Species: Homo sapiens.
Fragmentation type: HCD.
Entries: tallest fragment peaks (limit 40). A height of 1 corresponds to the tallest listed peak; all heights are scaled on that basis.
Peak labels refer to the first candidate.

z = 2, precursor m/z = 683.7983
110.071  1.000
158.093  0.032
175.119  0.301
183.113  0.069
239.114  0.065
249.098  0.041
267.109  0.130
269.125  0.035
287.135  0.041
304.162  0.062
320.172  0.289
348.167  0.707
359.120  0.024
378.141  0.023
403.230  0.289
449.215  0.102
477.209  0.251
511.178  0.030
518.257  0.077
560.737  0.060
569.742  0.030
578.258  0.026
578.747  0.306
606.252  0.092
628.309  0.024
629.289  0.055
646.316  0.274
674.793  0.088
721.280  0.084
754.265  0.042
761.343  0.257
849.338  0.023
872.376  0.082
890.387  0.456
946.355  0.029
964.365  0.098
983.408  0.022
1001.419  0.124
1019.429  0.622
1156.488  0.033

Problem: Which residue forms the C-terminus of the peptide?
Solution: Arginine, R.

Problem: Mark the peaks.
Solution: 175.119 y1+ +R; 304.162 y2+ +E; 403.230 y3+ +V; 518.257 y4+ +D; 646.316 y5+ +Q; 761.343 y6+ +D; 890.387 y7+ +E; 1019.429 y8+ +E; 1156.488 y9+ +H; 578.747 y9++; 348.167 b3+ +(pyro)-QVH; 477.209 b4+ +E; 606.252 b5+ +E; 721.280 b6+ +D; 849.338 b7+ +Q; 964.365 b8+ +D; 158.093 y1-NH3+; 287.135 y2-NH3+; 628.309 y5-H2O+; 629.289 y5-NH3+; 872.376 y7-H2O+; 1001.419 y8-H2O+; 569.742 y9-H2O++; 946.355 b8-H2O+; 183.113 a2+; 320.172 a3+; 449.215 a4+; 578.258 a5+; 674.793 prec-H2O++; 239.114 int. HE-CO; 249.098 int. HE-H2O; 267.109 int. HE; 359.120 int. DQD; 511.178 int. HEED; 110.071 immonium H

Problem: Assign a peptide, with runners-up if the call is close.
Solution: (pyro)-QVHEEDQDVER [high]

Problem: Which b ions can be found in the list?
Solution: b3, b4, b5, b6, b7 and b8.

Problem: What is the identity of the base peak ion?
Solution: The signal at m/z 110.071 is annotated immonium H: the immonium ion of histidine.

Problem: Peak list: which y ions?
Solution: y1, y2, y3, y4, y5, y6, y7, y8 and y9.

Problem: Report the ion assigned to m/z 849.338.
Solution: m/z 849.338 corresponds to b7+, i.e. the first 7 residues (QVHEEDQ), charge 1+.